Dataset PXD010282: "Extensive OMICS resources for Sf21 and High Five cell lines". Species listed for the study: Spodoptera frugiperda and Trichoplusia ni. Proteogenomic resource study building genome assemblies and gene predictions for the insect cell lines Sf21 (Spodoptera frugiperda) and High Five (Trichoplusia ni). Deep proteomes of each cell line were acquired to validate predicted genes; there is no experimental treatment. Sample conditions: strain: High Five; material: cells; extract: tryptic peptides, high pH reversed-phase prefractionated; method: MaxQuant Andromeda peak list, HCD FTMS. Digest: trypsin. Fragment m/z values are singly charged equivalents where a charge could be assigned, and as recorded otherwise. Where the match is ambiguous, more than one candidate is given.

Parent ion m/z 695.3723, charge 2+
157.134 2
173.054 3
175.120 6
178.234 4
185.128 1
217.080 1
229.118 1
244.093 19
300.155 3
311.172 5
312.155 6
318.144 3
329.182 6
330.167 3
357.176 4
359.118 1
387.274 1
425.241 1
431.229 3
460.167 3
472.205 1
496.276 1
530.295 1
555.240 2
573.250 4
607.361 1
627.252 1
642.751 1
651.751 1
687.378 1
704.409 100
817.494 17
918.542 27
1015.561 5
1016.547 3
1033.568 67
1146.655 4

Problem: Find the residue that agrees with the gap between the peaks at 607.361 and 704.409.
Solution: The match is proline (P): gap 97.048, residue mass 97.053.

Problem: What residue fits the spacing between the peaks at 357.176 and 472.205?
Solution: Peak-to-peak difference 115.029; matches aspartate (D), residue mass 115.027.

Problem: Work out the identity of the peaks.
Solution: 175.120 is y1 +R, 387.274 is y3 +IV, 607.361 is y5 +GY, 704.409 is y6 +P, 817.494 is y7 +L, 918.542 is y8 +T, 1033.568 is y9 +D, 1146.655 is y10 +I, 173.054 is b2 +GN[+0.9840], 244.093 is b3 +A, 357.176 is b4 +I, 472.205 is b5 +D, 573.250 is b6 +T, 687.378 is y6-NH3, 1015.561 is y9-H2O, 1016.547 is y9-NH3, 555.240 is b6-H2O, 329.182 is a4, 157.134 is internal AI-CO, 185.128 is internal AI, 217.080 is internal DT, 229.118 is internal ID, 300.155 is internal N[+0.9840]AI, 312.155 is internal IDT-H2O, 318.144 is internal PGY, 330.167 is internal IDT, 431.229 is internal LPGY, 530.295 is internal PGYIV

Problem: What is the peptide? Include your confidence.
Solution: GN[+0.9840]AIDTLPGYIVR (prob. 98%)

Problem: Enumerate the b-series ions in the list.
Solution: b2, b3, b4, b5 and b6.

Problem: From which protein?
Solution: Leucine-rich repeat-containing protein 47-like (LOC113495731, A0A7E5VQ37, Trichoplusia ni), residues 166 to 178.

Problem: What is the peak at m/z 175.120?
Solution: The identity of the m/z 175.120 peak is y1: the last residue (R), charge 1+.